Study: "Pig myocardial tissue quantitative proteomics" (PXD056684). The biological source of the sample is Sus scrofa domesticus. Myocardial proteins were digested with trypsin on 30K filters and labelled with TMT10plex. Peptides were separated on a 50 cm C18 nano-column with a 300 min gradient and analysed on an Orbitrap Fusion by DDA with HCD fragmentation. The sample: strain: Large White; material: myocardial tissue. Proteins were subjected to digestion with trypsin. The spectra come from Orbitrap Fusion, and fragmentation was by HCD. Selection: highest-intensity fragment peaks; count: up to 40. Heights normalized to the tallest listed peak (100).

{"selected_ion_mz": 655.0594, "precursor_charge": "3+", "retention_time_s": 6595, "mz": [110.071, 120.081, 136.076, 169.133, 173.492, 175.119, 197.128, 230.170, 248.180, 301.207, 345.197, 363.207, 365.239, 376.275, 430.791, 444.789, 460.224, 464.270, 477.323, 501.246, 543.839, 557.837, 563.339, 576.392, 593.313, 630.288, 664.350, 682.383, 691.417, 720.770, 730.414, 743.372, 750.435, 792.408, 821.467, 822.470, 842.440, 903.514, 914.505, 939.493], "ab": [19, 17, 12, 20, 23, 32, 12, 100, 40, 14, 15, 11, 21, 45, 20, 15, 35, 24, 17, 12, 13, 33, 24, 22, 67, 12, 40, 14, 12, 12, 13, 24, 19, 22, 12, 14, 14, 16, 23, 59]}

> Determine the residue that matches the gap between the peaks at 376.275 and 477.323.
Observed 101.048, residue mass 101.048, matched to threonine (T).

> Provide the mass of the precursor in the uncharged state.
Computed: 1962.156 Da. Method: (m/z − 1.00728) × 3.

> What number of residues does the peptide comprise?
Its length is 11 residues.

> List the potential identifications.
[TMT6plex]-GK[TMT6plex]PFPEVSWTK[TMT6plex] [99%]

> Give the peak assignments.
- 120.08: imm F
- 230.17: whole tag
- 376.28: y1
- 444.79: b4 2+
- 477.32: y2
- 557.84: b6 2+
- 750.44: y4
Probably mixed in: [TMT6plex]-AYEAQTEPVLEYYR (3+, m/z 654.33): y1 175.12, b2 464.27, y3 501.25, b3 593.31, y4 630.29, b4 664.35, y5 743.37, b5 792.41, y6 842.44, y7 939.49